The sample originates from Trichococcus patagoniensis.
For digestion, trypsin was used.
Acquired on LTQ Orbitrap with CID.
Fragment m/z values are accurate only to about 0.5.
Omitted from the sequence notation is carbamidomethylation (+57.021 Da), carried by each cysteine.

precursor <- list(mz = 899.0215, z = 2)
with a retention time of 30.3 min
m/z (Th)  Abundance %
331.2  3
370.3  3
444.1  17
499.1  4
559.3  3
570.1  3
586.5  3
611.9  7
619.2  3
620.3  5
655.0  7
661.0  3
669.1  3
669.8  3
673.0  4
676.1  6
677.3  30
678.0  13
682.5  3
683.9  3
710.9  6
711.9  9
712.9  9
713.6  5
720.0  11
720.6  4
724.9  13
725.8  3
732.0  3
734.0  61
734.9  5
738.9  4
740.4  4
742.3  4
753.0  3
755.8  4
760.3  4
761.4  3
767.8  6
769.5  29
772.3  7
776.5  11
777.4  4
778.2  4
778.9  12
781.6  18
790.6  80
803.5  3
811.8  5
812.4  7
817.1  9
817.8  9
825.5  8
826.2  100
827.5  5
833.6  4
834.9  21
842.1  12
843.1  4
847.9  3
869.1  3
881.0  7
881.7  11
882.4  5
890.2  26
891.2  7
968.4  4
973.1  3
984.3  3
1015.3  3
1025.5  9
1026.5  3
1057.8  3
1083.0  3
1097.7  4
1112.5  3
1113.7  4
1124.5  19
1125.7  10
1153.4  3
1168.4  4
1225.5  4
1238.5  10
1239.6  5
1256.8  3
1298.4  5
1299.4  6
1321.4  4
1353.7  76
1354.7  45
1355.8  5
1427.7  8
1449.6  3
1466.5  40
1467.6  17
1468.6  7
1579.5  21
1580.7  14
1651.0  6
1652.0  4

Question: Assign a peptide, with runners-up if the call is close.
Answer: IKQEIQREVNDILAK [99%]

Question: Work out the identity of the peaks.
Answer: 826.2 [b14++], 790.6 [b13++], 1353.7 [b11], 734.0 [b12++], 1354.7 [b11 isotope], 1466.5 [b12], 677.3 [b11++], 769.5 [y13-H2O++], 890.2 [parent-H2O++], 1579.5 [b13], 1124.5 [b9], 1467.6 [b12 isotope], 444.1 [y4], 1580.7 [b13 isotope], 778.9 [y13++], 1125.7 [b9 isotope], 1238.5 [b10], 1025.5 [b8], 1427.7 [y12], 772.3 [y7], 1239.6 [b10 isotope], 740.4 [b6], 1168.4 [y10-NH3], 499.1 [b4], 331.2 [y3], 559.3 [y5], 1449.6 [b12-NH3], 1026.5 [b8 isotope]

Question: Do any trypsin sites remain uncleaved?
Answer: Number missed: 2, directly after K2 and R7.

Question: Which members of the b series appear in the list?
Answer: b4, b6, b8, b9, b10, b11, b12, b13 and b14.

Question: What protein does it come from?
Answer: Ribosome-binding factor A (rbfA, A0A2T5IK95), residues 9 to 23.

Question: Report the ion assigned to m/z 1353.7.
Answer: The peak at m/z 1353.7 belongs to b11, i.e. the first 11 residues (IKQEIQREVND), charge 1+.